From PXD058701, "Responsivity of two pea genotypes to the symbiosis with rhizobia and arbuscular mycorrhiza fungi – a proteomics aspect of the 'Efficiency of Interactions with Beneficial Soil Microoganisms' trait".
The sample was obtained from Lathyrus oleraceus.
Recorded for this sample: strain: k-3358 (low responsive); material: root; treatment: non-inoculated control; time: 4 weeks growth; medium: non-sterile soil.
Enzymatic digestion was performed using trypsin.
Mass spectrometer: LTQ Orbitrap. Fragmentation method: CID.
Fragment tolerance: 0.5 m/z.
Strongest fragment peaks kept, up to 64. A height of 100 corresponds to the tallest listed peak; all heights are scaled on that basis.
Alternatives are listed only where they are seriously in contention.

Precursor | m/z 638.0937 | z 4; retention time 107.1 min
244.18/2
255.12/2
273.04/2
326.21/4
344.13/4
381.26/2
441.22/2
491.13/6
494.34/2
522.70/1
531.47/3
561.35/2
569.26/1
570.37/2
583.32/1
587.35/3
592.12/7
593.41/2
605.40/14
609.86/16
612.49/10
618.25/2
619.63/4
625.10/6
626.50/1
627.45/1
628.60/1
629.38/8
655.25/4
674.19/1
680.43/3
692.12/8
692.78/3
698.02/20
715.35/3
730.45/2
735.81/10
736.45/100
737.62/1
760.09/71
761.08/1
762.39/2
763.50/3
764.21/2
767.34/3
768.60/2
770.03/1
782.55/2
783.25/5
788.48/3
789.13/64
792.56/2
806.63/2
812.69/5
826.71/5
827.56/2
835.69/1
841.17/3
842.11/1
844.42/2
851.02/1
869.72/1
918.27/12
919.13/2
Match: GGASADQKPGPIPFFAAGISSVLHPK (high)
Mods: none | Formula: C117H181N31O33 | Calculated monoisotopic mass: 2548.3438 Da | Precursor mass error: +0.7 ppm | Explained intensity: 46% | Bonds covered: 11 of 25 | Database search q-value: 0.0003 | From protein: coproporphyrinogen oxidase (KIW84_020037, A0A9D4Y9E5) | Location: 164-189
Peak assignments: b5-H2O 326.21; b5 344.13; y4 494.34; b7 587.35; y18^3 612.49; y6 680.43; y20^3 698.02; b8 715.35; y14^2 or b15^2 735.81; y22^3 760.09; y7 767.34; y23^3 789.13; y15^2 792.56; y16^2 841.17; y18^2 918.27